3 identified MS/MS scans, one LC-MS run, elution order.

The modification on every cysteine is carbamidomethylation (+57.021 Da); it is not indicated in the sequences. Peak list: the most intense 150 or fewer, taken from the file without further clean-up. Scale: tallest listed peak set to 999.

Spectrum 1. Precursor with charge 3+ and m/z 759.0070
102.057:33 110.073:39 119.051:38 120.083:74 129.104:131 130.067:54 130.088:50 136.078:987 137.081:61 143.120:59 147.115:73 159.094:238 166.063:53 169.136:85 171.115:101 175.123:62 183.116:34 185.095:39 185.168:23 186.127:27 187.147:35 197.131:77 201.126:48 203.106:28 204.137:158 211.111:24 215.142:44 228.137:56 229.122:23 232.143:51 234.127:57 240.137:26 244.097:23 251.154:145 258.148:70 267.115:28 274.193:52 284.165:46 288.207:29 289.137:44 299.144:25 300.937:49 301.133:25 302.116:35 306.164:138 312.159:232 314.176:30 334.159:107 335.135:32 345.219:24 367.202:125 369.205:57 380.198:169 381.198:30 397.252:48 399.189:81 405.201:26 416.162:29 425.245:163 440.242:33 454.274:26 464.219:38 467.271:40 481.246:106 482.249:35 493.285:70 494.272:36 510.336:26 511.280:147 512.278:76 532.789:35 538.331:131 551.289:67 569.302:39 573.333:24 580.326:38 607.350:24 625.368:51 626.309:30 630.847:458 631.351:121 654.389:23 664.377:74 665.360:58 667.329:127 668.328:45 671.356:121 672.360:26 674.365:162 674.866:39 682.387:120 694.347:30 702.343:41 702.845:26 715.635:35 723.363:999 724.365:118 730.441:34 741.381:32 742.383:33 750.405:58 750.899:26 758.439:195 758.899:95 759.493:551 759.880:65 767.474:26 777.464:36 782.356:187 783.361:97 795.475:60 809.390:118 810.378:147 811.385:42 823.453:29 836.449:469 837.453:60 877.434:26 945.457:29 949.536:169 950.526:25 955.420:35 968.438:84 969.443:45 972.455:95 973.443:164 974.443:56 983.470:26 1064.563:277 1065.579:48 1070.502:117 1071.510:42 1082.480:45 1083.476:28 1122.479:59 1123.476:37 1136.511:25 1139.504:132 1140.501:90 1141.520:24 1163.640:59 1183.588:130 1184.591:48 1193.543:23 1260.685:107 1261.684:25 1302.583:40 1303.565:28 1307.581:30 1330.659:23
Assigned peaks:
136.08  immonium Y
159.09  immonium W
782.36  y6
380.20  b3
973.44  b8
204.14  y2
810.38  b7
251.15  b2
1139.50  y9
129.10  y1-H2O
667.33  y5
367.20  y3
481.25  y4
783.36  y6 isotope
1140.50  y9 isotope
968.44  y7
147.12  y1
493.29  b4
137.08  immonium Y isotope
1122.48  y9-NH3
974.44  b8 isotope
130.09  y1-NH3
969.44  y7 isotope
1082.48  y8
668.33  y5 isotope
811.39  b7 isotope
1302.58  y10
110.07  immonium H
464.22  y4-NH3
1123.48  y9-NH3 isotope
955.42  b8-H2O
482.25  y4 isotope
102.06  immonium E
381.20  b3 isotope
1307.58  b11
416.16  NWD internal
1083.48  y8 isotope
186.13  y2-H2O
1136.51  b9
Interpretation: IHEISN[+0.9840]DYYGNWDWNYGK (confidence 0.90)
PTMs: deamidation on N6
Observed mass: 2273.999 Da

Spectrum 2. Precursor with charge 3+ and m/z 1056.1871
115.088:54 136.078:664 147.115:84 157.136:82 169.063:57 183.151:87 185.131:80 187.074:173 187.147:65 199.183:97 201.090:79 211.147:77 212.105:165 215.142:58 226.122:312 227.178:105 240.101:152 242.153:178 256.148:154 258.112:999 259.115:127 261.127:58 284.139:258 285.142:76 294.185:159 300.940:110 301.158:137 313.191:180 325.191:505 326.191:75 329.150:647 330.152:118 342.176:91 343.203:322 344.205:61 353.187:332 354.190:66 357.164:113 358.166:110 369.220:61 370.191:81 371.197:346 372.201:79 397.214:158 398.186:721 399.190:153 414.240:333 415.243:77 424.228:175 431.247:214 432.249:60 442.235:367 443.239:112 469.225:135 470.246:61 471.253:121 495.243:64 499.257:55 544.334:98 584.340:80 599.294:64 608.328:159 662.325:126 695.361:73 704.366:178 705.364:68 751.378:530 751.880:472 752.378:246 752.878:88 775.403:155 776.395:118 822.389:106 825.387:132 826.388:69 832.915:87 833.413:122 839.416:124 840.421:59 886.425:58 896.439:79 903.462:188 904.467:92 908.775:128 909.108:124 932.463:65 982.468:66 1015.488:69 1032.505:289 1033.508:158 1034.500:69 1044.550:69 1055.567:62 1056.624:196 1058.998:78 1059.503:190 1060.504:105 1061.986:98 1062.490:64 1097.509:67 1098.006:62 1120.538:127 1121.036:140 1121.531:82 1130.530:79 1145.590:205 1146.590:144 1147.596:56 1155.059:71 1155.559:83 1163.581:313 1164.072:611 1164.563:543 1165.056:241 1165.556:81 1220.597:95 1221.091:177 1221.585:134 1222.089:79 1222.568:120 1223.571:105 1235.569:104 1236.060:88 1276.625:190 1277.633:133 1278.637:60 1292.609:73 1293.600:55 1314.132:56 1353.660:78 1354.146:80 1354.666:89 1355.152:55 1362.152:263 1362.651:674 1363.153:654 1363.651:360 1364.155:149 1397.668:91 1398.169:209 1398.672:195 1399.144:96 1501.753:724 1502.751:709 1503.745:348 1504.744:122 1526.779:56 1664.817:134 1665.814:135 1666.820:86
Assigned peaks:
258.11  b3
1501.75  y12
398.19  PWN internal
1502.75  y12 isotope
1362.65  y22^2
136.08  immonium Y
1363.15  y22^2 isotope
329.15  EQA internal
1164.07  y19^2
751.38  y12^2
325.19  NPI internal
751.88  y12^2 isotope
442.24  b5
1363.65  y22^2 2nd isotope
1503.75  y12 2nd isotope
371.20  b4
414.24  a5
353.19  b4-H2O
343.20  a4
226.12  PQ internal
1032.51  y8
752.38  y12^2 2nd isotope
431.25  y3
1398.17  y23^2
1145.59  y9
1398.67  y23^2 isotope
1276.63  y10
1059.50  y17^2 isotope
903.46  y7
313.19  GAIA internal
242.15  GAI internal
704.37  y5
1221.09  y20^2
424.23  b5-H2O
187.07  b2
212.11  NP internal
294.19  y2
608.33  PWNPI internal
1033.51  y8 isotope
775.40  y6
399.19  PWN internal isotope
240.10  b3-H2O
1364.16  y22^2 3rd isotope
1146.59  y9 isotope
1665.81  y13 isotope
469.23  APWN internal
1221.59  y20^2 isotope
1664.82  y13
1277.63  y10 isotope
259.12  b3 isotope
839.42  b8
833.41  y13^2 isotope
1504.74  y12 3rd isotope
330.15  EQA internal isotope
357.16  PQM internal
443.24  b5 isotope
822.39  b8-NH3
544.33  y4
904.47  y7 isotope
752.88  y12^2 3rd isotope
183.15  PI-CO internal
832.92  y13^2
1666.82  y13 2nd isotope
147.12  y1
1155.56  y19-H2O^2 isotope
157.14  AI-CO internal
185.13  AI internal
372.20  b4 isotope
1222.09  y20^2 2nd isotope
1059.00  y17^2
211.15  PI internal
415.24  a5 isotope
695.36  PWNPIS internal
1155.06  y19-H2O^2
705.36  y5 isotope
354.19  b4-H2O isotope
599.29  PQMLE internal
495.24  PWNP internal
344.21  a4 isotope
470.25  PQML internal
432.25  y3 isotope
1278.64  y10 2nd isotope
840.42  b8 isotope
261.13  YP internal
169.06  b2-H2O
1314.13  y21^2
1147.60  y9 2nd isotope
Interpretation: EGAIAPWNPISSN[+0.9840]YYPQMLEQACLHFK selected as M+1 (confidence 0.90)
PTMs: deamidation on N13
Species: Carnobacterium divergens
Observed mass: 3165.539 Da (M+1 peak)

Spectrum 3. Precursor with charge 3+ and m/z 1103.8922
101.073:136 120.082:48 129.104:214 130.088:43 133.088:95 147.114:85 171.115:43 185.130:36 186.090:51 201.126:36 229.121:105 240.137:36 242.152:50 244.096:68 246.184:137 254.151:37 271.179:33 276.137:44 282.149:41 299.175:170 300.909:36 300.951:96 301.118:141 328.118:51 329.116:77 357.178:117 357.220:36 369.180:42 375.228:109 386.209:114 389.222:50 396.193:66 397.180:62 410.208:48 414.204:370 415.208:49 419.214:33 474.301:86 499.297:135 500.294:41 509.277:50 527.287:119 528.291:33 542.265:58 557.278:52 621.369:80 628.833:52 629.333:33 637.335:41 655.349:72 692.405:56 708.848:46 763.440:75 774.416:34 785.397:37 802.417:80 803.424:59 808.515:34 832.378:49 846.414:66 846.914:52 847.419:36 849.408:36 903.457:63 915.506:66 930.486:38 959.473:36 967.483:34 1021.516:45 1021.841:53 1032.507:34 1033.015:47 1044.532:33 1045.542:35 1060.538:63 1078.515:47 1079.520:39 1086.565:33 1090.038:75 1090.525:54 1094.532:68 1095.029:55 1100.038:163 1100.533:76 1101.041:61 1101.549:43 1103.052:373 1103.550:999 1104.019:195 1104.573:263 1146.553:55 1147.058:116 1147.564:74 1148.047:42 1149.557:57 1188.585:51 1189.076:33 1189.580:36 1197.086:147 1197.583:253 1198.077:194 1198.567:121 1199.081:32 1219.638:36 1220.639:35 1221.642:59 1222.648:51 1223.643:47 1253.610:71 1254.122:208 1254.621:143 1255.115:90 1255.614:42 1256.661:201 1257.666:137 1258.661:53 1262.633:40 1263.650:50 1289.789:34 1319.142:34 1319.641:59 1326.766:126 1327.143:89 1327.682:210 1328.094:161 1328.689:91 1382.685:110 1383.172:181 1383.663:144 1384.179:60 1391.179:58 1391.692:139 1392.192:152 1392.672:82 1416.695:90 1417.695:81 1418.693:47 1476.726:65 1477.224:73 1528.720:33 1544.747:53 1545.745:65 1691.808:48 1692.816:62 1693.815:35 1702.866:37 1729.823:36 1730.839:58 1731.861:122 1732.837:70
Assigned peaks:
414.20  b4
1197.58  y20^2 isotope
129.10  y1-H2O
1254.12  y21^2 isotope
1256.66  y11
1198.08  y20^2 2nd isotope
299.18  QGI internal
1392.19  y23^2 2nd isotope
1197.09  y20^2
1254.62  y21^2 2nd isotope
301.12  DQG internal
1391.69  y23^2 isotope
246.18  y2
1257.67  y11 isotope
101.07  immonium Q
499.30  a5
527.29  b5
357.18  b3
1147.06  y19^2 isotope
386.21  a4
1382.69  y23-NH3^2
375.23  y3
229.12  b2
1416.70  y12
1255.12  y21^2 3rd isotope
1327.14  y22^2
474.30  y4
147.11  y1
1417.70  y12 isotope
802.42  b7
621.37  y5
763.44  y7
1147.56  y19^2 2nd isotope
655.35  b6
1253.61  y21^2
915.51  b8
846.41  y14^2
396.19  b4-H2O
1545.75  y13 isotope
1060.54  y9
397.18  b4-NH3
1692.82  y14 isotope
803.42  b7 isotope
1391.18  y23^2
692.41  y6
1146.55  y19^2
1258.66  y11 2nd isotope
1544.75  y13
846.91  y14^2 isotope
628.83  y11^2
509.28  b5-H2O
389.22  IQF internal
415.21  b4 isotope
120.08  immonium F
1691.81  y14
1033.02  y17^2 isotope
1418.69  y12 2nd isotope
708.85  y12^2
130.09  y1-NH3
637.34  b6-H2O
785.40  b7-NH3
357.22  y3-H2O
847.42  y14^2 2nd isotope
201.13  a2
1693.82  y14 2nd isotope
1032.51  y17^2
528.29  b5 isotope
629.33  y11^2 isotope
Interpretation: IDQGIQFLTNNMQLFQCPVCHAAFVEVK selected as M+2 (confidence 0.95)
PTMs: only the fixed ones
Species: Carnobacterium divergens
Observed mass: 3308.655 Da (M+2 peak)

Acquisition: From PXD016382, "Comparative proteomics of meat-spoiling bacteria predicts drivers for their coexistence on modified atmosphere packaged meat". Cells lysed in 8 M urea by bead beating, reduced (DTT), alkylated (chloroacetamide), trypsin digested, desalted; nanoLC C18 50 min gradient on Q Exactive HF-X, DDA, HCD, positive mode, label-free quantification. The protease used was trypsin. Fragmentation by HCD; spectra measured on Q Exactive HF-X.